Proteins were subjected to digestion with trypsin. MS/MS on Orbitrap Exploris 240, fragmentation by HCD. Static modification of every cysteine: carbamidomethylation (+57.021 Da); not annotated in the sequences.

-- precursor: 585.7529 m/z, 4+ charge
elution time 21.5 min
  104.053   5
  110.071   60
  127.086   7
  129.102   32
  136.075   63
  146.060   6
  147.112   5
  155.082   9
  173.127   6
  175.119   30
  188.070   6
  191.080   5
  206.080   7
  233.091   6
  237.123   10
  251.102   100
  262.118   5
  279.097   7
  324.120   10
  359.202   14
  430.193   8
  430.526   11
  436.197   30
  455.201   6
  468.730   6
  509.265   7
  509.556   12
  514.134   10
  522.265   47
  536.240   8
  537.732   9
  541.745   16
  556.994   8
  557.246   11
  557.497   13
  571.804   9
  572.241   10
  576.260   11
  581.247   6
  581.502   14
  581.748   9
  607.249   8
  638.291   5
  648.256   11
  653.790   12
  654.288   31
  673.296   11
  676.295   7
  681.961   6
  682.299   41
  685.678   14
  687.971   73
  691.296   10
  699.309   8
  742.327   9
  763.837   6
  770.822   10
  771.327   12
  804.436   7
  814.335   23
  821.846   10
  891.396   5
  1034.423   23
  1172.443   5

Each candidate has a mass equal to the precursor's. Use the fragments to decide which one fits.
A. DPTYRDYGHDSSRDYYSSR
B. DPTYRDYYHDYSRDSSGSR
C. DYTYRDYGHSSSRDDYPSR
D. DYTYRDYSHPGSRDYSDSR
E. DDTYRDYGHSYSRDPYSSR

It's C: DYTYRDYGHSSSRDDYPSR. Compare the matched b and y ions: 3 for A, 4 for B, 17 for C, 11 for D and 2 for E.

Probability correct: 99%
Matched peaks:
- 110.071: immonium H
- 136.075: immonium Y
- 175.119: y1
- 251.102: a2
- 279.097: b2
- 359.202: y3
- 436.197: y11+++
- 455.201: y12+++
- 509.556: y13+++
- 522.265: y4
- 541.745: y9++
- 556.994: y18++++
- 557.246: y18++++ 13C
- 557.497: y18++++ 13C2
- 576.260: y10-H2O++
- 581.247: precursor-H2O++++
- 581.502: precursor-H2O++++ 13C
- 581.748: precursor-H2O++++ 13C2
- 653.790: y11++
- 654.288: y16+++
- 673.296: y12-H2O++
- 682.299: y12++
- 687.971: y17+++
- 699.309: b5
- 742.327: y18+++
- 763.837: y13++
- 814.335: b6
- 891.396: y7-NH3
- 1034.423: b8